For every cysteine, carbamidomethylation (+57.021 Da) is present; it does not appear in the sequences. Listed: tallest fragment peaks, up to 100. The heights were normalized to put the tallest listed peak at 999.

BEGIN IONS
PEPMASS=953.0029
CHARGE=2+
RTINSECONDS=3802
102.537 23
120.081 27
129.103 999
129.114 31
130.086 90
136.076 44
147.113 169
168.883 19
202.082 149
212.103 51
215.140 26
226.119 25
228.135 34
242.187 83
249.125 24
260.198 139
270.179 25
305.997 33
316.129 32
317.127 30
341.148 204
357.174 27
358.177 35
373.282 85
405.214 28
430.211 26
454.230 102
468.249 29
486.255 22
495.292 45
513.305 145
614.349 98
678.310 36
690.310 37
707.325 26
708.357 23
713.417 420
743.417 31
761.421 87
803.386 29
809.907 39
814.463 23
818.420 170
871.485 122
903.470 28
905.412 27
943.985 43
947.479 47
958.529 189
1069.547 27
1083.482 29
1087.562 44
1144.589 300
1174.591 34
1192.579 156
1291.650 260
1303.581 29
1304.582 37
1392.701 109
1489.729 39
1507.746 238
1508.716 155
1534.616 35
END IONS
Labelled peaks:
y1: 147.113
y2: 260.198
y3: 373.282
y6: 713.417
y7: 814.463
y8: 871.485
y9: 958.529
y10: 1087.562
y11: 1144.589
y12: 1291.650
y13: 1392.701
y14: 1507.746
y15²⁺: 818.420
y17²⁺: 903.470
b3: 270.179
b5: 513.305
b6: 614.349
b7: 761.421
b9: 947.479
b12: 1192.579
y1-NH3: 130.086
y10-H2O: 1069.547
y14-H2O: 1489.729
y15-NH3²⁺: 809.907
b5-H2O: 495.292
b7-H2O: 743.417
b12-H2O: 1174.591
a2: 129.103
a3: 242.187
p-H2O²⁺: 943.985
int. PN: 212.103
int. TF: 249.125
int. PNE: 341.148
int. NEL: 357.174
int. PNEL: 454.230
F immonium: 120.081
Best candidate: VGIKDTFGESGTPNELLK
Estimated confidence: high, 99%
Modified residues: none
Error: +1.1 ppm
Explained intensity: 82%
Bonds covered: 14 of 17
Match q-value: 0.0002
Measured neutral mass: 1903.991 Da
Order not shown by the fragments: G2-I3, P13-E15

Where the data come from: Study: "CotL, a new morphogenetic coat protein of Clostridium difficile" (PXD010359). The sample derives from Clostridioides difficile 630. Sample conditions: strain: 630; material: spores; extract: total spore proteins, urea 8 M. Digest: trypsin. Run on Q Exactive HF, fragmented with HCD.